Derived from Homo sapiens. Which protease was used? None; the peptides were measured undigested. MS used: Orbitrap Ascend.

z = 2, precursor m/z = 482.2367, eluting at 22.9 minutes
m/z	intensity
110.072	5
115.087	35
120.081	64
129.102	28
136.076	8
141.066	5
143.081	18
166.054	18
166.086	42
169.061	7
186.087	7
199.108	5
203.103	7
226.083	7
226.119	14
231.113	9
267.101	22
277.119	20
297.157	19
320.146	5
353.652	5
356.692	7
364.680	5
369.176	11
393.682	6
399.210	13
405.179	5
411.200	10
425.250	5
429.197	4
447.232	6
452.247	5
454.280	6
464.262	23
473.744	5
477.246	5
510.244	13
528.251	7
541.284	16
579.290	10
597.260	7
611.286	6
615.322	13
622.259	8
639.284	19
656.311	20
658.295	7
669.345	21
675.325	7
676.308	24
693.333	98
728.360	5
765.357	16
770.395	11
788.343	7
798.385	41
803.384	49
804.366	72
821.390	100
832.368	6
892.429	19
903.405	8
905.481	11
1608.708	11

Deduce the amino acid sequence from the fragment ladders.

Precursor record: m/z 482.2367 | charge 2+ | neutral mass 962.459 Da.

Start at 19.018 (water plus a proton) and follow the y series from the C-terminus:
y1 166.086: +147.068 = F
y? 579.290: +413.204 = an open gap
y? 693.333: +114.043 = N
y? 821.390: +128.057 = Q
y? 892.429: +71.039 = A
What is left from the last y ion to MH+: 71.04 = A

Take a proton (1.007) as the start and read the b series from the N-terminus:
b2 143.081: +142.074 = possibly A + A
b? 541.284: +398.203 = an open gap
b? 669.345: +128.061 = Q
b? 798.385: +129.040 = E
Whole peptide (MH+, less water) minus the last b ion: 147.07 = F

b 541.284 plus y 579.290 differs from the neutral mass plus two protons by 156.10 = R

The peptide assignment is AAQNRQEF, for which the calculated mass is 962.457 Da.

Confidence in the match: confident, 99%
Assignments: y1 (166.09), y4 (579.29), y5 (693.33), y6 (821.39), y6(2+) (411.20), y7 (892.43), b2 (143.08), b5 (541.28), b6 (669.35), b7 (798.39), y2-18 (277.12), y3-18 (405.18), y5-18 (675.33), y5-17 (676.31), y6-18 (803.38), y6-17 (804.37), a2 (115.09), a7 (770.40), internal QNR (399.21), internal NRQE (528.25), imm F (120.08)